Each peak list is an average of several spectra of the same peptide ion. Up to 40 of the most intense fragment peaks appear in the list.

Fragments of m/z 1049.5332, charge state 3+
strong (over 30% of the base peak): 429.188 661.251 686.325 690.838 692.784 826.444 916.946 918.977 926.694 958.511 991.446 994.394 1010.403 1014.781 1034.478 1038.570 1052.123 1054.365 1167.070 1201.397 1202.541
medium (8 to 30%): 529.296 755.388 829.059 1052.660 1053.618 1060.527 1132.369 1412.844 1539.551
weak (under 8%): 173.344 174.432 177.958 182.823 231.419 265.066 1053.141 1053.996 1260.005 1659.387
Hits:
1) EIDASAVKPEPAGDDARPVESIGIAEPVDAK | low, 60%
Assignments: 429.188 is b4 | 529.296 is y5 | 686.325 is b7 | 690.838 is b14(2+) | 826.444 is y16(2+) | 1053.996 is y21(2+) | 1167.070 is y23(2+)

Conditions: Species of origin: Zea mays. Fragmentation mode: CID.